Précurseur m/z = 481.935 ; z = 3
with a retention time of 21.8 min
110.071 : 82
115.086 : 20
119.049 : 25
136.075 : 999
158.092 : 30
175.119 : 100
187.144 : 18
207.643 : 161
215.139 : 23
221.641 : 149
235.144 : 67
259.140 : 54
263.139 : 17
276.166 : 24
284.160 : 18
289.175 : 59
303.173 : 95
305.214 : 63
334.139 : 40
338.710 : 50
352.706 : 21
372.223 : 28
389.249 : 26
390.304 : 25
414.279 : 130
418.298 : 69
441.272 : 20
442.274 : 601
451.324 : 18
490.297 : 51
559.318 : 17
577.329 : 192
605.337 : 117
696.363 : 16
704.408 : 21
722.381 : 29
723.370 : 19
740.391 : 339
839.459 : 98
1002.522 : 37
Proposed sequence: [TMTpro]-HYVYSTLTR
Certainty: very high, 99%
Other candidates: none
Modified residues: a TMTpro tag on the N-terminus
Molecular formula: C60[13C]7H103N15[15N]2O18
Calculated monoisotopic mass: 1442.7843 Da
Share of listed intensity explained: 87%
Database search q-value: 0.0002
From protein: Protein FAM83B (FAM83B, Q5T0W9)
Taxon: Homo sapiens
Observed mass: 1442.783 Da
What each peak is: 136.075 is immonium Y, 442.274 is b1, 740.391 is y6, 577.329 is y5, 221.641 is b1^2+, 414.279 is a1, 605.337 is b2, 175.119 is y1, 839.459 is y7, 303.173 is b2^2+, 110.071 is immonium H, 235.144 is int. YV-28, 305.214 is tag ion, 259.140 is y2-17, 490.297 is y4, 1002.522 is y8, 158.092 is y1-17, 722.381 is y6-18, 372.223 is y3-17, 389.249 is y3, 276.166 is y2, 215.139 is int. TL, 704.408 is b3, 352.706 is b3^2+, 723.370 is y6-17, 187.144 is int. TL-28, 263.139 is int. YV, 559.318 is y5-18

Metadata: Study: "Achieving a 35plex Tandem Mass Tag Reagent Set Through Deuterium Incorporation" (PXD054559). The sample derives from Homo sapiens. Sample details: material: cells. Cleaved with trypsin. Fragmented using HCD.